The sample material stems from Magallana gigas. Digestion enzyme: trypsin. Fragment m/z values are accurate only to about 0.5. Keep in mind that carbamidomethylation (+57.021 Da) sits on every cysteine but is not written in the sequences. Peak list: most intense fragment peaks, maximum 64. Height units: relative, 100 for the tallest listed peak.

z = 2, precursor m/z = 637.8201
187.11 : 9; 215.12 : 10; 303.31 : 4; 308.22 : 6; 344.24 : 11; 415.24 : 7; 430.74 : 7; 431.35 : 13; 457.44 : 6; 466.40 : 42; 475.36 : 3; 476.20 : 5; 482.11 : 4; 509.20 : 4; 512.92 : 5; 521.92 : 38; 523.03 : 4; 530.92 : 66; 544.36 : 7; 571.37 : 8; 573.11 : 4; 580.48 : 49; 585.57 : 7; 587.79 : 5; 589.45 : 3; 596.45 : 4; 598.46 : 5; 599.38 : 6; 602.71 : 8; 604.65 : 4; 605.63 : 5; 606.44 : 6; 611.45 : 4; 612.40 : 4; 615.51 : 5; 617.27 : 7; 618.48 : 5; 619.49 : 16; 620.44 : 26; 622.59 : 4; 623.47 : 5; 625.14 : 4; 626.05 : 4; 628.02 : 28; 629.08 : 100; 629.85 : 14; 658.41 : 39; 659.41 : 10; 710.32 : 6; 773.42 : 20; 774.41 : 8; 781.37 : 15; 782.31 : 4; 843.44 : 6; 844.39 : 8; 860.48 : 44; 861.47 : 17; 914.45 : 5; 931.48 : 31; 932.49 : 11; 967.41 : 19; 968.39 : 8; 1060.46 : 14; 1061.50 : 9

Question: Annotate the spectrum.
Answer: 303.31: y_2, 431.35: y_3, 544.36: y_4, 658.41: y_5, 773.42: y_6, 860.48: y_7, 430.74: y_7^2, 931.48: y_8, 466.40: y_8^2, 1060.46: y_9, 530.92: y_9^2, 580.48: y_10^2, 215.12: b_2, 344.24: b_3, 415.24: b_4, 617.27: b_6, 844.39: b_8, 843.44: y_7-NH3, 914.45: y_8-NH3, 521.92: y_9-H2O^2, 571.37: y_10-H2O^2, 599.38: b_6-H2O, 187.11: a_2, 629.08: prec-H2O^2, 659.41: y_5+i, 774.41: y_6+i, 861.47: y_7+i, 932.49: y_8+i, 1061.50: y_9+i

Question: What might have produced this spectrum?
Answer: DVEASDNIQKR - confident, 99%

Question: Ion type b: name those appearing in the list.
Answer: b2, b3, b4, b6 and b8.

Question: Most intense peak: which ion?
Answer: You are looking at prec-H2O^2 at m/z 629.08, which corresponds to the whole peptide after loss of water.

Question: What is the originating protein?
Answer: Secreted protein (A0A8W8JE74), residues 127 to 137; it is shared, with other genes numbering 2.